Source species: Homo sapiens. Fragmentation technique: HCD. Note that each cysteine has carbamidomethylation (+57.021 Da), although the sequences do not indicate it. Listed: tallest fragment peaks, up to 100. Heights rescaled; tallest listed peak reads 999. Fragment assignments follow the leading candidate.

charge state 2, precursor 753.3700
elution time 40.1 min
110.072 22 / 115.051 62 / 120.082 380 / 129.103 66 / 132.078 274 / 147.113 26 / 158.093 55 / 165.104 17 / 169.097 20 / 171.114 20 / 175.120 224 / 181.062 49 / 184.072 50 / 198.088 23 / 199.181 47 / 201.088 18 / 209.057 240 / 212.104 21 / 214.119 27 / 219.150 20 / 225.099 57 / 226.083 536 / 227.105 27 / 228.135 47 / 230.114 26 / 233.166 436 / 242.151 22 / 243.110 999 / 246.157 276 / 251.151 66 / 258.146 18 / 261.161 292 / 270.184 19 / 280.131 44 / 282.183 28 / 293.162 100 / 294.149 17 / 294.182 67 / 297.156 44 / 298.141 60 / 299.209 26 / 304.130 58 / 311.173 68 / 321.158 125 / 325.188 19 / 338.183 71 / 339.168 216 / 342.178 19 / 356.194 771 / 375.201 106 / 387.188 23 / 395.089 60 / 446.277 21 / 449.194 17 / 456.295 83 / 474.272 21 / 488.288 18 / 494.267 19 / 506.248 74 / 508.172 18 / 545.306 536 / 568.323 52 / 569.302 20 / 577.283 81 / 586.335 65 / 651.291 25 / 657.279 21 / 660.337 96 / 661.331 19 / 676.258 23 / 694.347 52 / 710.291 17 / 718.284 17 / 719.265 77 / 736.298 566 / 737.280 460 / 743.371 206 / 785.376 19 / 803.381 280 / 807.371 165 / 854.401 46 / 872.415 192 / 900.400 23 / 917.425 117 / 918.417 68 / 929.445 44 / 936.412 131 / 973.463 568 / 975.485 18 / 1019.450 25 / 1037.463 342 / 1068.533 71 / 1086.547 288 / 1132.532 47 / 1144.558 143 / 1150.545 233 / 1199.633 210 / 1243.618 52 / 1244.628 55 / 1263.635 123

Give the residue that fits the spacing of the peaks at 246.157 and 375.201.
The residue mass of glutamate (E) is 129.043, which matches the gap of 129.044.

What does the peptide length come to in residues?
The peptide is 13 residues long.

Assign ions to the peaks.
175.120 (y1), 246.157 (y2), 375.201 (y3), 488.288 (y4), 545.306 (y5), 660.337 (y6), 807.371 (y7), 936.412 (y8), 1037.463 (y9), 1150.545 (y10), 1263.635 (y11), 243.110 (b2), 356.194 (b3), 158.093 (y1-NH3), 743.371 (y7-CH4SO), 872.415 (y8-CH4SO), 973.463 (y9-CH4SO), 1019.450 (y9-H2O), 1086.547 (y10-CH4SO), 1132.532 (y10-H2O), 1199.633 (y11-CH4SO), 225.099 (b2-H2O), 226.083 (b2-NH3), 338.183 (b3-H2O), 339.168 (b3-NH3), 171.114 (GL internal), 201.088 (EA internal), 242.151 (QL internal)

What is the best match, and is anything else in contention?
NQLLTEM(ox)DGLEAR
Posterior probability: 99%
Alternatives: -

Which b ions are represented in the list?
b2 and b3.

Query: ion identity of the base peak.
m/z 243.110 is labelled b2, which refers to the first 2 residues (NQ), charge 1+.

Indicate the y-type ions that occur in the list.
y1, y2, y3, y4, y5, y6, y7, y8, y9, y10 and y11.

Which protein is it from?
Nuclear valosin-containing protein-like (NVL, O15381), residues 703 to 715.